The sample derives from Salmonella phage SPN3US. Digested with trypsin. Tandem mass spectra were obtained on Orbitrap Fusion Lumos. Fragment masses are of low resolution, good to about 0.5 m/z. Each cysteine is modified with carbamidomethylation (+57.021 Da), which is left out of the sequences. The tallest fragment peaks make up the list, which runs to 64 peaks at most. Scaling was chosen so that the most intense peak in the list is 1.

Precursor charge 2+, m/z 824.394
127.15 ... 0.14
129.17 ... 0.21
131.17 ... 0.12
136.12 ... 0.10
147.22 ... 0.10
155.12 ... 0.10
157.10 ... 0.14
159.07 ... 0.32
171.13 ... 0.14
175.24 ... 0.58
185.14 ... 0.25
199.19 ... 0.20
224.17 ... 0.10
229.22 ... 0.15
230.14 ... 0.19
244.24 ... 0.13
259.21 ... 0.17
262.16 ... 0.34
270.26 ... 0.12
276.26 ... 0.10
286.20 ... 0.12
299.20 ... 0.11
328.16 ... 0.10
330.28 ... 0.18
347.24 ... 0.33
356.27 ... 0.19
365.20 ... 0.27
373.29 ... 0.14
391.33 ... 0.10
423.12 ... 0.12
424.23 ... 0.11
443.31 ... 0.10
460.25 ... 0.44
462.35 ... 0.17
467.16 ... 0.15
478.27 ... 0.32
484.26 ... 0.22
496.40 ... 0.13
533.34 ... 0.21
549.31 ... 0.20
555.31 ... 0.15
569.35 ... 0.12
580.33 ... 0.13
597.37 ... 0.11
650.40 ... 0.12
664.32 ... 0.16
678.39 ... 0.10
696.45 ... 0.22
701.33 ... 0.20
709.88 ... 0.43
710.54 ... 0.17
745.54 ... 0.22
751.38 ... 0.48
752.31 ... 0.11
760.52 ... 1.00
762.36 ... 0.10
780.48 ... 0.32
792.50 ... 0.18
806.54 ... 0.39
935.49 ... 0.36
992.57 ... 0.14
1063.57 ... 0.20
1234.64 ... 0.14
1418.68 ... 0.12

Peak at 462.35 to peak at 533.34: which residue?
Gap: 70.99 | Match: alanine (A) | Residue mass: 71.04

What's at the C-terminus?
Residue: arginine (R).

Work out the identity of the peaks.
* 175.24 = y1
* 751.38 = y7
* 709.88 = y14++
* 935.49 = y9
* 262.16 = y2
* 159.07 = b2
* 745.54 = y15++
* 533.34 = y5
* 1063.57 = y10
* 230.14 = b3
* 462.35 = y4
* 664.32 = y6
* 1234.64 = y12
* 373.29 = y3-H2O
* 157.10 = y1-H2O
* 244.24 = y2-H2O
* 131.17 = a2
* 1418.68 = y14
* 299.20 = a4
* 752.31 = y7 isotope
* 443.31 = a6
* 391.33 = y3

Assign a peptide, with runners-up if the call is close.
SAAPSGNQLASMAAESR
Confidence in the match: 0.99